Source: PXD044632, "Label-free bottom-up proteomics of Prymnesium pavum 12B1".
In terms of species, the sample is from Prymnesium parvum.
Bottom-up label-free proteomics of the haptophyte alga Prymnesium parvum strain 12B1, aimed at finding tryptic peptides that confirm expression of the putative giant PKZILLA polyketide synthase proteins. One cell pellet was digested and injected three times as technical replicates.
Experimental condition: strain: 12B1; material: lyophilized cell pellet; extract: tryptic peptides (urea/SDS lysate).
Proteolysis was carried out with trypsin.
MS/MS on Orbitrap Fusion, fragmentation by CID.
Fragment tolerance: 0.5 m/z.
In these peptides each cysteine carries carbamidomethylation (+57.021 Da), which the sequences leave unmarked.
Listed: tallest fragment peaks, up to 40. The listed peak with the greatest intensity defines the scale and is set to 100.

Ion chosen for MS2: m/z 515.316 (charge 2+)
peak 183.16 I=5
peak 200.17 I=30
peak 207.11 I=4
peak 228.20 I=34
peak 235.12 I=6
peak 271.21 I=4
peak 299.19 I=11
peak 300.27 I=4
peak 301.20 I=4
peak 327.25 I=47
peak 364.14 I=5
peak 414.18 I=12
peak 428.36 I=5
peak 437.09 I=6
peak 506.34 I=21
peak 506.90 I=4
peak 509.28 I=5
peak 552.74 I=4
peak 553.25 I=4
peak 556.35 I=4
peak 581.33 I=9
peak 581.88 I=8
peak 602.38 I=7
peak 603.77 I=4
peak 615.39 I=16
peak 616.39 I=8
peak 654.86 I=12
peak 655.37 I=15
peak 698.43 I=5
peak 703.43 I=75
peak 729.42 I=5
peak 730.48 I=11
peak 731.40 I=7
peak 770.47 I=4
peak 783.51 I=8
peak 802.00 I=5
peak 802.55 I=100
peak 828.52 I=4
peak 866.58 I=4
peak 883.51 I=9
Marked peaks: 200.17 [a2], 228.20 [b2], 299.19 [a3], 327.25 [b3], 428.36 [b4], 506.34 [prec-H2O++], 602.38 [y5], 703.43 [y6], 770.47 [b7], 802.55 [y7], 866.58 [b8-NH3], 883.51 [b8]
Rank 1: NLVTTQLIK - almost certain, 99%
Modifications: none
Monoisotopic mass: 1028.6230 Da
Matched intensity: 65%
Bond coverage: 5 of 8
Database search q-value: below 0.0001
Taxon: Prymnesium parvum
Precursor neutral mass: 1028.617 Da